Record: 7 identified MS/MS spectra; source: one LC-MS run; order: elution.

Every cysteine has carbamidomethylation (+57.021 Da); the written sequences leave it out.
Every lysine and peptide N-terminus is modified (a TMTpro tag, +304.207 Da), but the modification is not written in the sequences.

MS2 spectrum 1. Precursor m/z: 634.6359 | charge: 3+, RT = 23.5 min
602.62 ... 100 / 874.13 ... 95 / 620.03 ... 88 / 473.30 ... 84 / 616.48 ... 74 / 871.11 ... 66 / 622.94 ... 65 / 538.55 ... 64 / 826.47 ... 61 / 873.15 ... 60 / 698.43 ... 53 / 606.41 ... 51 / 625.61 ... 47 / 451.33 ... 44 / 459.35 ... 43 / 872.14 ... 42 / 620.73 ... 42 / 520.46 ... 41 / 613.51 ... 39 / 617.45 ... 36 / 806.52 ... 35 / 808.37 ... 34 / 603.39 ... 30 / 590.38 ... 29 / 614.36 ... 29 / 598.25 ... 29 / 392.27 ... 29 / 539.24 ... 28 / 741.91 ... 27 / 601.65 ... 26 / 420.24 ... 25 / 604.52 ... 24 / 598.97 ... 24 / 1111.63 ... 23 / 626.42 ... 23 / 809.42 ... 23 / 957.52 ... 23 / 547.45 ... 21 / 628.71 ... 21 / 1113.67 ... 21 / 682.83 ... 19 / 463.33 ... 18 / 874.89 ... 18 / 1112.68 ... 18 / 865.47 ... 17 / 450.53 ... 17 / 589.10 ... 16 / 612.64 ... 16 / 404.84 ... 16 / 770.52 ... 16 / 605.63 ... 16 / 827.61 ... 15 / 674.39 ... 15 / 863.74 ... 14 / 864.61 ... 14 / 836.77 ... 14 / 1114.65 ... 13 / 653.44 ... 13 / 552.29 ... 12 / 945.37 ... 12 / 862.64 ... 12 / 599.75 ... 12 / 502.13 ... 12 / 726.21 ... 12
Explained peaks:
y(1) 451.33
y(3) 698.43
y(4) 826.47
y(5) 957.52
y(10)(2+) 741.91
b(1) 420.24
b(5) 808.37
b(5)(2+) 404.84
b(6) 945.37
b(6)(2+) 473.30
b(8)(2+) 602.62
b(9)(2+) 682.83
a(1) 392.27
y(2) or b(7)(2+) 538.55
precursor-H2O(3+) 628.71
y(4) isotope 827.61
Ranked matches:
#1 N[+0.9840]GGCNHMQCSK	0.98

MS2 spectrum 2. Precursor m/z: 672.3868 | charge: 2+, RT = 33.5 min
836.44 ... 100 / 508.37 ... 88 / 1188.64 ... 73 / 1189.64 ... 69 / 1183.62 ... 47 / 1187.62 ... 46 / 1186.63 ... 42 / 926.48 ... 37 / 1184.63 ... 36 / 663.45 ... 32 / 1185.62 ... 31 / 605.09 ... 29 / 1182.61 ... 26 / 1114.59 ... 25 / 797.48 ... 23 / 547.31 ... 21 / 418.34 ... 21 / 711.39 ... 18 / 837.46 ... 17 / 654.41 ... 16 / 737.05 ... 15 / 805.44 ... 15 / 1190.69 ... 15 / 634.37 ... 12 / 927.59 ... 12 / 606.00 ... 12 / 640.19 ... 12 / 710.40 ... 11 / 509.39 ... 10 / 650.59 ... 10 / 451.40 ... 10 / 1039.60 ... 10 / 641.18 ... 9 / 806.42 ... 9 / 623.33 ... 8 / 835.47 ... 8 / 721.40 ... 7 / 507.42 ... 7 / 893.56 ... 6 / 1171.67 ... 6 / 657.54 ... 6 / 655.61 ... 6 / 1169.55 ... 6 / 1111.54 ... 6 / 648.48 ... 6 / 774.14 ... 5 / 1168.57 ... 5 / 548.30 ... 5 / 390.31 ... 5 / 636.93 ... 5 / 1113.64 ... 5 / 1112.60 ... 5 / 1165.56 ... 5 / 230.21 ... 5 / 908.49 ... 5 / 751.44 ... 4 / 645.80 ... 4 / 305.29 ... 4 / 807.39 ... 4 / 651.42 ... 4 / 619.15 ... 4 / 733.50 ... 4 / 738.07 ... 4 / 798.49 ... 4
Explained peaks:
y(1) 451.40
y(2) 508.37
y(3) 623.33
y(4) 710.40
y(5) 797.48
y(6) 926.48
b(1) 418.34
b(2) 547.31
b(3) 634.37
b(4) 721.40
b(5) 836.44
b(6) 893.56
y(6)-H2O 908.49
a(1) 390.31
precursor-H2O(2+) 663.45
y(2) isotope 509.39
b(2) isotope 548.30
y(5) isotope 798.49
b(5) isotope 837.46
y(6) isotope 927.59
Ranked matches:
#1 LESSN[+0.9840]GK	0.99

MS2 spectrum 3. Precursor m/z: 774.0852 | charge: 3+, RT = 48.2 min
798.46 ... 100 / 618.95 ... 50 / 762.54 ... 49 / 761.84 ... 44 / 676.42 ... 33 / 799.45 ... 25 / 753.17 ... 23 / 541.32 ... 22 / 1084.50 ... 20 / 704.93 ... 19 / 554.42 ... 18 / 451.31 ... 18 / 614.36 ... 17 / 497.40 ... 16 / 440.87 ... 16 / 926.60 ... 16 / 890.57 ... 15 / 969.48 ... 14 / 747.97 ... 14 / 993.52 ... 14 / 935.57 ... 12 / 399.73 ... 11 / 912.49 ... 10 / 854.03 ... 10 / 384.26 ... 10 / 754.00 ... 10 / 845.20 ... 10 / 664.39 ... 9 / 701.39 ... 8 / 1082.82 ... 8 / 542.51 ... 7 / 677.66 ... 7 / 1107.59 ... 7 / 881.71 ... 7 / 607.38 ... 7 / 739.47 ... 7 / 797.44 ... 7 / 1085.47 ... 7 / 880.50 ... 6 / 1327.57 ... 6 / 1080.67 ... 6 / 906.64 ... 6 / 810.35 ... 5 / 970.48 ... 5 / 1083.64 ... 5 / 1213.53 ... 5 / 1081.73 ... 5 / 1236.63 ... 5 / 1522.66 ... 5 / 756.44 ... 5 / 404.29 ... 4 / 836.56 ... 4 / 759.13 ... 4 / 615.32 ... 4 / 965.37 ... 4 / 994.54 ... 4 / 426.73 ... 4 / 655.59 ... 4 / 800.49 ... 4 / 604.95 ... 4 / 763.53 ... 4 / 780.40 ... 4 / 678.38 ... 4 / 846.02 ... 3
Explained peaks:
y(1) 451.31
y(2) 614.36
y(3) 701.39
y(4) 798.46
y(4)(2+) 399.73
y(5) 912.49
y(6) 969.48
y(7) 1084.50
y(8) 1213.53
y(8)(2+) 607.38
y(9) 1327.57
y(9)(2+) 664.39
y(13)(2+) 890.57
b(1) 404.29
b(2) 541.32
b(4)(2+) 384.26
b(5) 880.50
b(5)(2+) 440.87
b(6) 993.52
b(6)(2+) 497.40
b(7) 1107.59
b(7)(2+) 554.42
b(8) 1236.63
b(8)(2+) 618.95
b(9)(2+) 676.42
b(10)(2+) 704.93
b(11) 1522.66
b(11)(2+) 761.84
b(12)(2+) 810.35
b(13)(2+) 854.03
b(14)(2+) 935.57
y(4)-H2O 780.40
b(13)-H2O(2+) 845.20
b(14)-H2O(2+) 926.60
a(4) 739.47
b(2) isotope 542.51
y(2) isotope 615.32
y(4) isotope 799.45
y(6) isotope 970.48
b(6) isotope 994.54
y(7) isotope 1085.47
Ranked matches:
#1 VHPEIINEN[+0.9840]GNPSYK	0.99

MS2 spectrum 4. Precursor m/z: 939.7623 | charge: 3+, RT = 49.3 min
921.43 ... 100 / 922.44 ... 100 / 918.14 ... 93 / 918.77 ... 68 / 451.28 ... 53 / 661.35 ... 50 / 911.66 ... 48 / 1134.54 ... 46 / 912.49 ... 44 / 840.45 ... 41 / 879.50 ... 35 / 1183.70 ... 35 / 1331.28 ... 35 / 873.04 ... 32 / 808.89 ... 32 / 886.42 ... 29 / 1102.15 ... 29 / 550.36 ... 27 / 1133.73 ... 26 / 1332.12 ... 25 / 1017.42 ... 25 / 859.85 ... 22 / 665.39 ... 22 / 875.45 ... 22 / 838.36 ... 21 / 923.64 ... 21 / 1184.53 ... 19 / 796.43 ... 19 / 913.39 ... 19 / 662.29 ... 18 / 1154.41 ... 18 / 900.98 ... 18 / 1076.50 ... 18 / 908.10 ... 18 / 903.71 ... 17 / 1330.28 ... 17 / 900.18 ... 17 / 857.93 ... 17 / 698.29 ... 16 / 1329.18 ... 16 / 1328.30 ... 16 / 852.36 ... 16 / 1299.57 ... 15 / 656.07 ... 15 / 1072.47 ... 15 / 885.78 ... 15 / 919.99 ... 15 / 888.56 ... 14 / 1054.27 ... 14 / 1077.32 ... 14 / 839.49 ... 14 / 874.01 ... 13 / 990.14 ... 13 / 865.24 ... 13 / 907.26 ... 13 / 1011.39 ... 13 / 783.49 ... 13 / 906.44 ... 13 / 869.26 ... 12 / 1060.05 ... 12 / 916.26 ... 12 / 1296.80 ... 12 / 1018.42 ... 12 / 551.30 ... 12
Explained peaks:
y(1) 451.28
y(2) 550.36
y(3) 665.39
y(4) 796.43
y(6) 1072.47
y(15)(2+) 1060.05
b(3) 698.29
b(5) 886.42
b(6) 1017.42
b(11)(2+) 808.89
b(12)(2+) 873.04
b(14)(2+) 1011.39
b(15)(2+) 1076.50
b(17)(2+) 1183.70
b(6) isotope 1018.42
Ranked matches:
#1 TYEGMMHSSCQQEM[+15.9949]MDVK via the M+1 peak	0.90
#2 TYEGMMHSSCQQEMM[+15.9949]DVK via the M+1 peak	0.05
The peaks do not settle the modification site.

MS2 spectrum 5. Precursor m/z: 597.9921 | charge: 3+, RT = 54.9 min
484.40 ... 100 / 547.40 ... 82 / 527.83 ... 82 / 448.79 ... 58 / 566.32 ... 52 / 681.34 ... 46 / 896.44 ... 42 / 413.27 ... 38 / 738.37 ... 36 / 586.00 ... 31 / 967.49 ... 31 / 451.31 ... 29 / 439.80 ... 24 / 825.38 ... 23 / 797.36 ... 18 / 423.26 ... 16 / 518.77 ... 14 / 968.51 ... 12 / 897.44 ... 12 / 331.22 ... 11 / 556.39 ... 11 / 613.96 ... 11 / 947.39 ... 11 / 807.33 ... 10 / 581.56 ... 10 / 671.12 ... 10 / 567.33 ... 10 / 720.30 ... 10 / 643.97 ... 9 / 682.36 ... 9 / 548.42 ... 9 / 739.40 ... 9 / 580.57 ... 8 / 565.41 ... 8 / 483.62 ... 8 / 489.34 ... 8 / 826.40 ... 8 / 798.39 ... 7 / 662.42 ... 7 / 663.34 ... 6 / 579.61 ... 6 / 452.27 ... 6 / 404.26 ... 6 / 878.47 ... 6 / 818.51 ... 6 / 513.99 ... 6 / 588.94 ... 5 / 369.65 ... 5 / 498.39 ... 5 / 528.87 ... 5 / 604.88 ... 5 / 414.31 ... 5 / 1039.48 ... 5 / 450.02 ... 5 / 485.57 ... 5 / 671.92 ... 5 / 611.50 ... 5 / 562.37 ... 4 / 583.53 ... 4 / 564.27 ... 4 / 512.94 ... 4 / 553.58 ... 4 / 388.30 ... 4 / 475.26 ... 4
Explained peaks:
y(1) 451.31
y(2) 566.32
y(3) 681.34
y(4) 738.37
y(4)(2+) 369.65
y(5) 825.38
y(5)(2+) 413.27
y(7)(2+) 498.39
b(4) 797.36
b(6) 967.49
b(6)(2+) 484.40
b(7)(2+) 527.83
b(8)(2+) 556.39
b(9)(2+) 613.96
y(4)-H2O 720.30
b(6)-H2O(2+) 475.26
b(7)-H2O(2+) 518.77
b(8)-H2O(2+) 547.40
b(9)-H2O(2+) 604.88
b(5)-H2O(2+) or y(6)-H2O(2+) 439.80
y(6)(2+) or b(5)(2+) 448.79
y(6) or b(5) 896.44
y(1) isotope 452.27
y(2) isotope 567.33
y(3) isotope 682.36
y(4) isotope 739.40
b(4) isotope 798.39
y(5) isotope 826.40
b(6) isotope 968.51
Ranked matches:
#1 YLSEVASGDN[+0.9840]K	0.98

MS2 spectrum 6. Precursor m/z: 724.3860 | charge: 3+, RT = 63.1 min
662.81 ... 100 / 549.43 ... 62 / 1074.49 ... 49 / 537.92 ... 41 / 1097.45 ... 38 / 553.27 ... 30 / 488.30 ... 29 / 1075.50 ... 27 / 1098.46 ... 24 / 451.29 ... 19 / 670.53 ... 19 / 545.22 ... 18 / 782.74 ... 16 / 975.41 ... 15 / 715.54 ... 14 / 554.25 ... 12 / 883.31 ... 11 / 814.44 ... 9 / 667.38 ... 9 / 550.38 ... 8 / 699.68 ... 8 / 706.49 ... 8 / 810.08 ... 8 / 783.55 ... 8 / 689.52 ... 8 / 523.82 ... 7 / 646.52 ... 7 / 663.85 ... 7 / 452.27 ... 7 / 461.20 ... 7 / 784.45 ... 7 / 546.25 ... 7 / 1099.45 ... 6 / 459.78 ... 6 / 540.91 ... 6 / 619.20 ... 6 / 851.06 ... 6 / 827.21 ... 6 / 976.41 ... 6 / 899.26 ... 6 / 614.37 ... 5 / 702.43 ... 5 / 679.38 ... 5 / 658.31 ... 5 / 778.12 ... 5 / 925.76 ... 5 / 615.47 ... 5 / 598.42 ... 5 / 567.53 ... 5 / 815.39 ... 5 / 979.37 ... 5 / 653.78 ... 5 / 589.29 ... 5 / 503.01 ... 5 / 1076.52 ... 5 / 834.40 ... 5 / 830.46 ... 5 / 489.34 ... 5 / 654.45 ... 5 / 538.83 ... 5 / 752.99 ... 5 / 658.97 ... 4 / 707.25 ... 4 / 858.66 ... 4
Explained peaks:
y(5) 553.27
y(6) 667.38
y(7) 814.44
y(10) 1097.45
y(10)(2+) 549.43
b(6) 975.41
b(6)(2+) 488.30
b(7) 1074.49
b(7)(2+) 537.92
b(10)-H2O(2+) 670.53
y(5) isotope 554.25
y(7) isotope 815.39
b(6) isotope 976.41
b(7) isotope 1075.50
y(10) isotope 1098.46
Ranked matches:
#1 LNEQEGVPSVFNPPPSR	0.85

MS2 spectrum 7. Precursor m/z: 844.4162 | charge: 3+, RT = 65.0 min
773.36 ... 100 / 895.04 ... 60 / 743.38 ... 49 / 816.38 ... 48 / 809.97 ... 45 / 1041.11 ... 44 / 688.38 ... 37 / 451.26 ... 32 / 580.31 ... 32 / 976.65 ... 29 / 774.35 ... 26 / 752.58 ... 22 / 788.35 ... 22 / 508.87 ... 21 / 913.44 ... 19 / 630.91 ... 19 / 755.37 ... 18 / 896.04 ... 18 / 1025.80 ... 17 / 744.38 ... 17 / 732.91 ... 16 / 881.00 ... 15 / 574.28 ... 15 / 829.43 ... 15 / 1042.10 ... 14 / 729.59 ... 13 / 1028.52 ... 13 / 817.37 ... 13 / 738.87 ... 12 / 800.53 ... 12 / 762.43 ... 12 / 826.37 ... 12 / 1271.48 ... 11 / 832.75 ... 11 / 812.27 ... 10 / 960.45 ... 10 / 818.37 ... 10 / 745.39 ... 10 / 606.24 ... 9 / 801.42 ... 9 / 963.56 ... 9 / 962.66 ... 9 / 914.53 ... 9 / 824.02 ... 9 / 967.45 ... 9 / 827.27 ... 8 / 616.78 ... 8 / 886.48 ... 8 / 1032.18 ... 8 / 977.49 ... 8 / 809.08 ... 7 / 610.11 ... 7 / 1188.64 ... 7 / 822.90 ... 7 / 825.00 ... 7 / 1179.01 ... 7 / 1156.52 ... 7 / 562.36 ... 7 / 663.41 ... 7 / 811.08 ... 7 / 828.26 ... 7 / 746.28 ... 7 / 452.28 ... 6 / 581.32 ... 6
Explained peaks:
y(1) 451.26
y(2) 580.31
y(3) 743.38
y(5) 913.44
y(6) 1028.52
y(7) 1156.52
y(8) 1271.48
y(11)(2+) 816.38
y(14)(2+) 963.56
b(2) 606.24
b(3) 663.41
b(6)(2+) 508.87
b(7)(2+) 574.28
b(8)(2+) 630.91
b(9)(2+) 688.38
b(10)(2+) 752.58
b(11)(2+) 809.97
b(13)(2+) 895.04
b(14)(2+) 976.65
b(15)(2+) 1041.11
y(2)-H2O 562.36
b(12)-H2O(2+) 829.43
b(14)-H2O(2+) 967.45
y(1) isotope 452.28
y(2) isotope 581.32
y(3) isotope 744.38
y(5) isotope 914.53
Ranked matches:
#1 WN[+0.9840]GHTDMIDQDGLYEK	0.95

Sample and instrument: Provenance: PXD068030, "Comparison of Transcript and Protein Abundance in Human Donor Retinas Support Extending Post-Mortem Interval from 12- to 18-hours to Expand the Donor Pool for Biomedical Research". Species sampled: Homo sapiens. Experimental condition: material: retina (macular punch inferior to fovea); mixed in multiplex: post-mortem interval 12 h and 18 h, 7 donors; fraction: high pH fraction 22% acetonitrile. Protease: trypsin. Note that the data were acquired on Orbitrap Eclipse with CID fragmentation. Low-resolution MS/MS; allow 0.5 m/z on fragment masses.